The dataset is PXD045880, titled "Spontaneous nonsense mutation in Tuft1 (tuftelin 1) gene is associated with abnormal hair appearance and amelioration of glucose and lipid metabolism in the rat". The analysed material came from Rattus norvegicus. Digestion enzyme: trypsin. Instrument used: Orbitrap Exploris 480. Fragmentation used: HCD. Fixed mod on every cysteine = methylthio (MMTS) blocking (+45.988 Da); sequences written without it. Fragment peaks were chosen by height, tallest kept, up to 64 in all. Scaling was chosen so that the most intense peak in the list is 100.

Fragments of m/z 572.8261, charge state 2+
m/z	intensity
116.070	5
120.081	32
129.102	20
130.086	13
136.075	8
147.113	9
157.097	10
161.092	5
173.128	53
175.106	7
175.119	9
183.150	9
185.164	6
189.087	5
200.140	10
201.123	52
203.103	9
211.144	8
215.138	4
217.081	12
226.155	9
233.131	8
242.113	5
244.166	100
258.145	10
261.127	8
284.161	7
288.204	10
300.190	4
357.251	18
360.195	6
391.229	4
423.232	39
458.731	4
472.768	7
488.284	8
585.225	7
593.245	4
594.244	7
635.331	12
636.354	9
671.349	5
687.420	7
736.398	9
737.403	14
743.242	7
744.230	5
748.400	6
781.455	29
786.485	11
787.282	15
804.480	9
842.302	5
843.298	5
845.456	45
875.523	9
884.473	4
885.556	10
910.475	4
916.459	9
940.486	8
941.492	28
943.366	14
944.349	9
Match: SLVPLM[+15.9949]AEIR (99%)
Modifications: oxidation on M6
Molecular formula: C50H89N13O15S
Calculated monoisotopic mass: 1143.6322 Da
Precursor error: +4.8 ppm
Intensity explained: 32%
Protein: Guanidino acid hydrolase, mitochondrial (Agmat, Q0D2L3)
Precursor neutral mass: 1143.638 Da
Residues whose order the peaks leave open: S1-L2, L5-M6, A7-E8
Annotated peaks: 175.119 = y1, 288.204 = y2, 488.284 = y4, 748.400 = y6, 845.456 = y7, 423.232 = y7(2+), 472.768 = y8(2+), 201.123 = b2, 300.190 = b3, 781.455 = y7-CH4SO, 391.229 = y7-CH4SO(2+), 173.128 = a2, 671.349 = internal PLM[+15.9949]AEI
Probably mixed in: M[+15.9949]LVVLLQGTR/2 at m/z 573.34, with 261.127 = b2, 360.195 = b3, 687.420 = y6, 786.485 = y7, 885.556 = y8